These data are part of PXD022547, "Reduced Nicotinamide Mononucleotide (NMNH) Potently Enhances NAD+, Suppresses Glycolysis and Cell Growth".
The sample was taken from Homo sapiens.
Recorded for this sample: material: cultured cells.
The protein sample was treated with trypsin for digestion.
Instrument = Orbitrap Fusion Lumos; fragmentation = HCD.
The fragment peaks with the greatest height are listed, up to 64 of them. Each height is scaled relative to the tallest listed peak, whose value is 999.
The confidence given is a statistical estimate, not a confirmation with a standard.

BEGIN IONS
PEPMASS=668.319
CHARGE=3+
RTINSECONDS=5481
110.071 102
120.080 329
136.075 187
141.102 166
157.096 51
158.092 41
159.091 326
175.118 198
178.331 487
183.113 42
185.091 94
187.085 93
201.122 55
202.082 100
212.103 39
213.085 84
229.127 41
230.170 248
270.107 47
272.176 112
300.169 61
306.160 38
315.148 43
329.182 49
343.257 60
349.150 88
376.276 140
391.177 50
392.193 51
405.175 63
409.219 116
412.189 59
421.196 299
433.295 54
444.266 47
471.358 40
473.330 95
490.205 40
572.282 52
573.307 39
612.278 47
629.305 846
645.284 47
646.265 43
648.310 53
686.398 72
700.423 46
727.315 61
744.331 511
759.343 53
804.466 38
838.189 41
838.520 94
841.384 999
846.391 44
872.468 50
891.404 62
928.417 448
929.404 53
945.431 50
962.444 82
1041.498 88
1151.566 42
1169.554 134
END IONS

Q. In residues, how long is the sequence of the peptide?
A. Number of residues: 17.

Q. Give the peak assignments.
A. [(175.118, "y1+ +R"), (409.219, "y3+ +YA"), (572.282, "y4+ +Y"), (629.305, "y5+ +G"), (744.331, "y6+ +D"), (841.384, "y7+ +P"), (421.196, "y7++"), (928.417, "y8+ +S"), (1041.498, "y9+ +L"), (1169.554, "y11+ +GA"), (945.431, "y16++"), (300.169, "b2+ +LW"), (648.310, "b5+ +SNF"), (891.404, "b7+ +WG"), (962.444, "b8+ +A"), (158.092, "y1-NH3+"), (229.127, "y2-NH3+"), (392.193, "y3-NH3+"), (612.278, "y5-NH3+"), (412.189, "y7-H2O++"), (272.176, "a2+"), (157.096, "internal-SP-CO"), (183.113, "internal-LS-H2O"), (185.091, "internal-SP"), (201.122, "internal-LS"), (202.082, "internal-SN"), (213.085, "internal-PD"), (270.107, "internal-PDG"), (329.182, "internal-GALS"), (349.150, "internal-SNF"), (391.177, "internal-FWG"), (120.080, "Imm-F"), (136.075, "Imm-Y"), (159.091, "Imm-W")]

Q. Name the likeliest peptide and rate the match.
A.
#1 LWSNFWGALSPDGYYAR, probability 0.99

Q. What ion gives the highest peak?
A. The ion at m/z 841.384 is y7+, corresponding to the last 7 residues (PDGYYAR), charge 1+.

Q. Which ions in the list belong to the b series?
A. b2, b5, b7 and b8.

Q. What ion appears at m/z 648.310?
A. m/z 648.310 is labelled b5+, which refers to the first 5 residues (LWSNF), charge 1+.

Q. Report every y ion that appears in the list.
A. y1, y3, y4, y5, y6, y7, y8, y9, y11 and y16.